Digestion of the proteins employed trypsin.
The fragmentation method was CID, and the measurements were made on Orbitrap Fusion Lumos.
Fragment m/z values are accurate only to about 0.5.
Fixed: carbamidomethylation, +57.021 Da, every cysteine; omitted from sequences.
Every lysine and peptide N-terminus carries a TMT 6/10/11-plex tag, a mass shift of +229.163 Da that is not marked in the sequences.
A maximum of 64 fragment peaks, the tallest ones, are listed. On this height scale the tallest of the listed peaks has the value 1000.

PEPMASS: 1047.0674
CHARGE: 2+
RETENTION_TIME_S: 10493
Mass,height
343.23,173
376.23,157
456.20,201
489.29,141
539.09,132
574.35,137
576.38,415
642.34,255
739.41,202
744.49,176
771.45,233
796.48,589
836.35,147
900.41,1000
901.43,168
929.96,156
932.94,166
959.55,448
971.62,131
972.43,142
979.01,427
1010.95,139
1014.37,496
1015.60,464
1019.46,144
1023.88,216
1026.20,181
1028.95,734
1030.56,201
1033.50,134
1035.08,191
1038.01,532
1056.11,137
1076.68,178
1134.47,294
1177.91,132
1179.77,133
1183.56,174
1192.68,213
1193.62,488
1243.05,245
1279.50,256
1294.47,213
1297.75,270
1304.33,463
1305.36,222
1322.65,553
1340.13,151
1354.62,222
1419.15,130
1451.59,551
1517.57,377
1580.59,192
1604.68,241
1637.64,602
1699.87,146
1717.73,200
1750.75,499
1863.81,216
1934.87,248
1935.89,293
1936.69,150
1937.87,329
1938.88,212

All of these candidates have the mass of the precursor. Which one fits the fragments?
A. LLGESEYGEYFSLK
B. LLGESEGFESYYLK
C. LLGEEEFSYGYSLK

(C)
Matches (b and y ions) = 14 for A, 11 for B and 23 for C.

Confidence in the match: 99%
Ion assignments: 343.23: b_1, 376.23: y_1, 456.20: b_2, 489.29: y_2, 576.38: y_3, 642.34: b_4, 739.41: y_4, 771.45: b_5, 796.48: y_5, 900.41: b_6, 901.43: b_6 M+1, 959.55: y_6, 1019.46: a_7, 1038.01: precursor-H2O^2, 1134.47: b_8, 1193.62: y_8, 1279.50: b_9-H2O, 1297.75: b_9, 1322.65: y_9, 1354.62: b_10, 1451.59: y_10, 1517.57: b_11, 1580.59: y_11, 1604.68: b_12, 1637.64: y_12, 1699.87: b_13-H2O, 1717.73: b_13, 1750.75: y_13